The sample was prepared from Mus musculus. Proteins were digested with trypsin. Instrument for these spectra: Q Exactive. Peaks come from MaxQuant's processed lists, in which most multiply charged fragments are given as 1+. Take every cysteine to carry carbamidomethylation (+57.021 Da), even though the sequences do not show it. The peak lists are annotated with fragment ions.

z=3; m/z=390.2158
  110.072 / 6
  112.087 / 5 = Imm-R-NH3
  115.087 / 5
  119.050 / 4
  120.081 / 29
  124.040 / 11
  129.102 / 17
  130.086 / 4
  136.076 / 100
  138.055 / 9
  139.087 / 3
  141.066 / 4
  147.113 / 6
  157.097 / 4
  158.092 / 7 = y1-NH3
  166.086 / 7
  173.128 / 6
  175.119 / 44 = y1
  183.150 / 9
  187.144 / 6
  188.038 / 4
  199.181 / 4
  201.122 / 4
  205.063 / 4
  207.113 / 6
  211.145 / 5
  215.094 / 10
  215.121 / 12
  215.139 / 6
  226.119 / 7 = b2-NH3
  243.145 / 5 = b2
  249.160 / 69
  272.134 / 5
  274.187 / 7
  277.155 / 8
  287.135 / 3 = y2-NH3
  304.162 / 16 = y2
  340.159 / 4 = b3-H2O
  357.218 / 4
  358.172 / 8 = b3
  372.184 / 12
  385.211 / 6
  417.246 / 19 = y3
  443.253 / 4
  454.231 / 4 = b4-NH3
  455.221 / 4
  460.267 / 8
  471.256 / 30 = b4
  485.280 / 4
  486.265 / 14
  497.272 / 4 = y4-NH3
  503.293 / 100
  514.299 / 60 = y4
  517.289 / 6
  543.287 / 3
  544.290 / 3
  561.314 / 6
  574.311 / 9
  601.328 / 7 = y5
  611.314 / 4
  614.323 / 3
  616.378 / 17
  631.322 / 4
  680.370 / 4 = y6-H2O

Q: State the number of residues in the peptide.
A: 10 residues.

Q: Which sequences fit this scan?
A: NKDLPSPIER
Probability: 99%

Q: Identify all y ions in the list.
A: y1, y2, y3, y4 and y5.

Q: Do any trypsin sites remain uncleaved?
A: 1 (after K2).

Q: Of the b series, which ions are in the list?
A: b2, b3 and b4.

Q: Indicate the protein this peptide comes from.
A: Immunoglobulin heavy constant gamma 2B (Ighg2b, P01867), residues 213 to 222; the same sequence is also encoded elsewhere (other genes: 3).